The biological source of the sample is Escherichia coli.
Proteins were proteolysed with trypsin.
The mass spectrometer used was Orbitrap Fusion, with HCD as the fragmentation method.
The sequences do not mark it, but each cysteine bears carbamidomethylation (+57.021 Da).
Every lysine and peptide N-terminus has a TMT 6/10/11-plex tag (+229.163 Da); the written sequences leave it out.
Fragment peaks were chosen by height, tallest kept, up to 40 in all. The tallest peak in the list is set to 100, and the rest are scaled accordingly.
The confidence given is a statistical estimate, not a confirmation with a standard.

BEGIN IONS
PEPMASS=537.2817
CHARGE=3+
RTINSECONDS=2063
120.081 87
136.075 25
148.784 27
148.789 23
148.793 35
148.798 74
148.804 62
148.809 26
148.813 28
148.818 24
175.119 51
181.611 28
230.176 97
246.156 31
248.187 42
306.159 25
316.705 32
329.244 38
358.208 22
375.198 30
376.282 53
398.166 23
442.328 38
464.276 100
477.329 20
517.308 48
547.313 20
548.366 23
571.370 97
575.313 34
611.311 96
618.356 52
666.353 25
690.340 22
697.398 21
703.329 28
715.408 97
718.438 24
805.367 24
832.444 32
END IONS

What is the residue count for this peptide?
Length: 12 residues.

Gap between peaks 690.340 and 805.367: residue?
The separation is 115.027, consistent with aspartate (D) at residue mass 115.027.

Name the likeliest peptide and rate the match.
VIEFSDDSIEAR (almost certain)

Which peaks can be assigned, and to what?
{"120.081": "immonium F", "175.119": "y1", "246.156": "y2", "375.198": "y3", "575.313": "y5", "690.340": "y6", "718.438": "b4", "805.367": "y7"}